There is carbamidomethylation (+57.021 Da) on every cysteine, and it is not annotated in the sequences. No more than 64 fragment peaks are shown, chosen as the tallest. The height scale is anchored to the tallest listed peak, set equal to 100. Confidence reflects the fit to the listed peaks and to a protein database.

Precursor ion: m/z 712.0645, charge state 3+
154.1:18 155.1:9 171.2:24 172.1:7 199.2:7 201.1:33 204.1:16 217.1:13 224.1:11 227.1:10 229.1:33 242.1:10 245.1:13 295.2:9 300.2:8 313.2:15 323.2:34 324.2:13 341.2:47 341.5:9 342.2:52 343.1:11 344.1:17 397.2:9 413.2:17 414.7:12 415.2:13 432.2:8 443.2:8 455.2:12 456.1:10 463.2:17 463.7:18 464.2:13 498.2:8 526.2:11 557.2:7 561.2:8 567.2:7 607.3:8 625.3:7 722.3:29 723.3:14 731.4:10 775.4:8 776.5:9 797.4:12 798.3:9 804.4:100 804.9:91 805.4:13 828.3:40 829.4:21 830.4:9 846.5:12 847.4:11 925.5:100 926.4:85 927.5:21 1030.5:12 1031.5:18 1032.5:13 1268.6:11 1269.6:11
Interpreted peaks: 204.1 y2+; 432.2 y4+; 561.2 y5+; 731.4 y7+; 828.3 y8+; 414.7 y8++; 925.5 y9+; 463.2 y9++; 1268.6 y12+; 804.9 y16++; 229.1 b2+; 342.2 b3+; 455.2 b4+; 526.2 b5+; 201.1 a2+; 498.2 a5+; 829.4 y8+ 13C
Hits:
1. DIILAPGSVPFVPPGIELDGK, 99%
Modifications: none
Theoretical neutral mass: 2133.1722 Da
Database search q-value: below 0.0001
Source protein: Dihydrolipoyl dehydrogenase (Tery_3171, Q10ZM5)
Position in protein: 142-162
Protein's organism: Trichodesmium erythraeum
Observed mass: 2133.172 Da

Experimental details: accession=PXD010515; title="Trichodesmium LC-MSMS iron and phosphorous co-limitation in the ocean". Taxonomy: Trichodesmium erythraeum IMS101. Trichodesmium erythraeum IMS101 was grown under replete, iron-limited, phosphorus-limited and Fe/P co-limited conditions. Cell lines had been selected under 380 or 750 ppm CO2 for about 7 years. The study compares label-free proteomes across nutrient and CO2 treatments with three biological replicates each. The sample: strain: IMS101. The proteins underwent trypsin digestion. Instrument of acquisition: Orbitrap Fusion. Low-resolution MS/MS; allow 0.5 m/z on fragment masses.